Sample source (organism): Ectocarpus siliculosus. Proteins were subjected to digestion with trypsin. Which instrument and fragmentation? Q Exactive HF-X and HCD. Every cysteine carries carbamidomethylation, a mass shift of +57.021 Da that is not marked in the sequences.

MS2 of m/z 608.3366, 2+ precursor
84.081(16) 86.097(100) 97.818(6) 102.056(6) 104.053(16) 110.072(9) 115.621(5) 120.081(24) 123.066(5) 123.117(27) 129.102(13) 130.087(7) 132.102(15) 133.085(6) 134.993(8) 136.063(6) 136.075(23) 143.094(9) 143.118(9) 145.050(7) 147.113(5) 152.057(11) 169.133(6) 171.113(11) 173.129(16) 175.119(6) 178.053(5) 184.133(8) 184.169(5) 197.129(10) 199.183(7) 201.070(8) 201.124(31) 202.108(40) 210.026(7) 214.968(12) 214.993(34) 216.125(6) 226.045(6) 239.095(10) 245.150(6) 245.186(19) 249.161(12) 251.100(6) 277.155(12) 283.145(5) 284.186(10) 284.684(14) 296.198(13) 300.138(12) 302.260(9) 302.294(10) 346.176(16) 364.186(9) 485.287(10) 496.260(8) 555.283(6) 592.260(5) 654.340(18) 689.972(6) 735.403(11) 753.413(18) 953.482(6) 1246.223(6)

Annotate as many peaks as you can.
132.10 is y1 | 245.19 is y2 | 171.11 is b2 | 555.28 is b6 | 654.34 is b7 | 753.41 is b8 | 735.40 is b8-H2O | 953.48 is b10-H2O | 143.12 is a2 | 296.20 is internal PVV | 86.10 is immonium L/I | 104.05 is immonium M

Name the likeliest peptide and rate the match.
VATADPVVMSIL (prob. 99%)